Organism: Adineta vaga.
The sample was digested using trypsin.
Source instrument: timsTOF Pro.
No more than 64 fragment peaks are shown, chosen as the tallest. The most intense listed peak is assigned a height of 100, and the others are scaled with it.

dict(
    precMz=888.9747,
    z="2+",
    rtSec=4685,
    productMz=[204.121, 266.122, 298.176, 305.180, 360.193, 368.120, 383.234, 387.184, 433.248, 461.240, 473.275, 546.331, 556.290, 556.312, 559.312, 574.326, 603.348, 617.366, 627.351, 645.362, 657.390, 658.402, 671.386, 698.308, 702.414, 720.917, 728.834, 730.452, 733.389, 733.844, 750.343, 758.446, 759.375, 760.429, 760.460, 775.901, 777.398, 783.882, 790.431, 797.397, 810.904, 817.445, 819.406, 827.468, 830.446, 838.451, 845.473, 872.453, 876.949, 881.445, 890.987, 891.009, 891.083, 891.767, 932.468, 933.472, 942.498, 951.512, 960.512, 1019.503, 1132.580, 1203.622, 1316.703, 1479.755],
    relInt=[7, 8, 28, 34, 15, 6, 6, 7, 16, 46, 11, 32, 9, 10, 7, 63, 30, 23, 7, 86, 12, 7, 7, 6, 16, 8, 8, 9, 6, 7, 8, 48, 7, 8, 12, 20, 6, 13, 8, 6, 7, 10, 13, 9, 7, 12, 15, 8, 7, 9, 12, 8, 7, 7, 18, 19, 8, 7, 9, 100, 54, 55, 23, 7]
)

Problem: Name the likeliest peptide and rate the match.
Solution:
- TPVYLAISN[Deamidated]DVANITGK, probability 0.99

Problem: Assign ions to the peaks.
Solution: 305.18 (y3), 603.35 (y6), 702.41 (y7), 817.45 (y8), 932.47 (y9), 1019.50 (y10), 1132.58 (y11), 1203.62 (y12), 1316.70 (y13), 1479.76 (y14), 838.45 (y16^2), 298.18 (b3), 461.24 (b4), 574.33 (b5), 645.36 (b6), 758.45 (b7), 845.47 (b8), 960.51 (b9), 556.31 (b5-18), 627.35 (b6-18), 827.47 (b8-18), 942.50 (b9-18), 433.25 (a4), 546.33 (a5), 617.37 (a6), 730.45 (a7), 360.19 (int. PVY), 473.28 (int. PVYL), 933.47 (y9 13C)

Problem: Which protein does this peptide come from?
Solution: Uncharacterized protein (OKA104_LOCUS10045, A0A818S8J2, Adineta steineri), residues 218 to 234 (not unique: other genes encoding it, 4).

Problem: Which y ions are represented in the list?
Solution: y3, y6, y7, y8, y9, y10, y11, y12, y13, y14 and y16.